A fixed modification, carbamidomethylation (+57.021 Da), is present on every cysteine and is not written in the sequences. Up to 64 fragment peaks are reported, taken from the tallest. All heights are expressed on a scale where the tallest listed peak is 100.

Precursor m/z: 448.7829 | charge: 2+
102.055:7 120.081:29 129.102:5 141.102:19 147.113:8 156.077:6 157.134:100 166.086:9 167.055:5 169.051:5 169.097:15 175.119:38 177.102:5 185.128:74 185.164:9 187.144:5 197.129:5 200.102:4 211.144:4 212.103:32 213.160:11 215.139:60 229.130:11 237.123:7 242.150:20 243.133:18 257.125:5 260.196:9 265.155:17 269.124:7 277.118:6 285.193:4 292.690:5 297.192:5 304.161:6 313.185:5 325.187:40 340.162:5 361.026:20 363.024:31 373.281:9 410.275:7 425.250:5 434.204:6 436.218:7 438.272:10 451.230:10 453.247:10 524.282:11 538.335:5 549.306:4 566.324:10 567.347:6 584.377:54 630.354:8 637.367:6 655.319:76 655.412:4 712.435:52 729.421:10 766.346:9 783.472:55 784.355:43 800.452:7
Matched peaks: 147.113 = y1+ +K, 260.196 = y2+ +L, 373.281 = y3+ +L, 584.377 = y5+ +PN, 292.690 = y5++, 655.412 = y6+ +A, 712.435 = y7+ +G, 783.472 = y8+ +A, 185.128 = b2+ +IA, 242.150 = b3+ +G, 313.185 = b4+ +A, 524.282 = b6+ +PN, 637.367 = b7+ +L, 129.102 = y1-H2O+, 567.347 = y5-NH3+, 157.134 = a2+, 285.193 = a4+, 200.102 = internal-AGA, 325.187 = internal-PNL, 340.162 = internal-GAPN, 438.272 = internal-PNLL
Match: IAGAPNLLK (very strong, 99%)
Modifications: none
Mass error: +2.4 ppm
Matched intensity: 44%
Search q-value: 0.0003
Termini: one end was not made by the enzyme

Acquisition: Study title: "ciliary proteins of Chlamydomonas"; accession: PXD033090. Organism: Chlamydomonas reinhardtii. Conditions of this sample: strain: 21gr (CC-1690, mt+); genotype: wild type; material: cilia. Enzyme used for proteolysis: trypsin. Fragmentation was carried out by HCD, with Q Exactive HF as the instrument.